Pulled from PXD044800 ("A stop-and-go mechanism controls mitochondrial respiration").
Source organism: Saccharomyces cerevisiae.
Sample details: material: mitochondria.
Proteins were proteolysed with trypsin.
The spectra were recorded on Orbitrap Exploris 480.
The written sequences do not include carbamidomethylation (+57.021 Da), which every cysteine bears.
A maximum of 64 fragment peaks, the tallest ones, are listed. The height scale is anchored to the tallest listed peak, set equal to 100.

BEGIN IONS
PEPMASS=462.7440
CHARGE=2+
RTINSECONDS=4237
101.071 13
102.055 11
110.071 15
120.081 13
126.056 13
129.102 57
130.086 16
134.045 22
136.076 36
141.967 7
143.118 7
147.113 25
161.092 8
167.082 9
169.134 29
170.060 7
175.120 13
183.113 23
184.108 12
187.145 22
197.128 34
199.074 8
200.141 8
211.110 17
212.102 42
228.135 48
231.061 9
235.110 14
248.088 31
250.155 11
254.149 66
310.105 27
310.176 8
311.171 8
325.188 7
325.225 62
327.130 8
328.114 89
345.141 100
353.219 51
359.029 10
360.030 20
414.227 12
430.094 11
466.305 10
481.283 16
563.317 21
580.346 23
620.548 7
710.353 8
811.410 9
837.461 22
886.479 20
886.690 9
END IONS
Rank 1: LNPVGVPND
P(correct): 99%
Molecular formula: C40H65N11O14
Precursor mass error: +2.4 ppm
Matched intensity: 44%
Cleavages seen: 6 of 8
Cleavage: one end was not made by the enzyme
Order not fixed by the main ion series: L1-N2, V4-G5
Interpreted peaks: 134.045 y1+ | 248.088 y2+ | 345.141 y3+ | 228.135 b2+ | 325.188 b3+ | 481.283 b5+ | 580.346 b6+ | 231.061 y2-NH3+ | 327.130 y3-H2O+ | 328.114 y3-NH3+ | 211.110 b2-NH3+ | 563.317 b6-NH3+ | 200.141 a2+ | 254.149 int. PVG | 311.171 int. NPV | 353.219 int. PVGV